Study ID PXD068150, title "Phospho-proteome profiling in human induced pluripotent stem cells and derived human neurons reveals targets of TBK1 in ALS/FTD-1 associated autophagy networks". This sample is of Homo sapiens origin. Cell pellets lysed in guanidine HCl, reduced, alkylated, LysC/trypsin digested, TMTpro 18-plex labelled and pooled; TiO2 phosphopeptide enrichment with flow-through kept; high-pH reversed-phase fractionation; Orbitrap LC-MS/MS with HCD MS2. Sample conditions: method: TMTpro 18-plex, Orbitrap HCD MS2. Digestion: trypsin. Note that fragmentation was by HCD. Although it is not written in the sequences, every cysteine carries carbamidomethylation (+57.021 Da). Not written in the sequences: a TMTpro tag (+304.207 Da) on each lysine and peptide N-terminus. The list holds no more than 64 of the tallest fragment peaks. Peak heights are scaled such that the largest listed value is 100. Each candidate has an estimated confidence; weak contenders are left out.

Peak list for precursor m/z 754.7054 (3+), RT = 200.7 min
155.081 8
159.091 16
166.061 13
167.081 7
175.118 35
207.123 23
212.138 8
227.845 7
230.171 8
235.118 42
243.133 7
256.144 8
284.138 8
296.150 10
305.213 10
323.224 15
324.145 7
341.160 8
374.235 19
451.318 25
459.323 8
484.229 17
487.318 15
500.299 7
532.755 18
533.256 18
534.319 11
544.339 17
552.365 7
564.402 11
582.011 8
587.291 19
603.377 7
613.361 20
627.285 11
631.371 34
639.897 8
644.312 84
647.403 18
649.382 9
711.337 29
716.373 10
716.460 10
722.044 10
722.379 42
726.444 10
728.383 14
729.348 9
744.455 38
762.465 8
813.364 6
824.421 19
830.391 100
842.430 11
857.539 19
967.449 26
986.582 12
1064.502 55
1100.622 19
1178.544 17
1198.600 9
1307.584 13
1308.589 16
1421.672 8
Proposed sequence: S(ph)IGSLLENPHWGPWER
Posterior probability: 99%
Competing matches: none in contention
Molecular formula: C94[13C]7H150N25[15N]2O30P | Matched intensity: 72% | Bonds covered: 10 of 15 | Source protein: Transcription factor 20 (TCF20, Q9UGU0) | Species: Homo sapiens | Measured neutral mass: 2261.094 Da | Order not shown by the fragments: S1-S4, P13-E15
Matched peaks: 155.081 internal GP, 159.091 immonium W, 175.118 y1+, 207.123 internal PH-CO, 235.118 internal PH, 243.133 internal LE, 256.144 internal PW-CO, 284.138 internal PW, 296.150 internal HW-CO, 305.213 tag ion, 324.145 internal HW, 341.160 internal WGP, 484.229 y7++, 487.318 b2-H3PO4+, 532.755 y8++, 533.256 y8++ iso1, 544.339 b3-H3PO4+, 587.291 y4+, 627.285 y5-NH3+, 631.371 b4-H3PO4+, 644.312 y5+, 711.337 b4-H2O+, 722.044 precursor-H3PO4+++, 729.348 b4+, 744.455 b5-H3PO4+, 813.364 y6-NH3+, 824.421 b5-H2O+, 830.391 y6+, 842.430 b5+, 857.539 b6-H3PO4+, 967.449 y7+, 986.582 b7-H3PO4+, 1064.502 y8+, 1100.622 b8-H3PO4+, 1178.544 y9+, 1198.600 b8+, 1307.584 y10+, 1308.589 y10+ iso1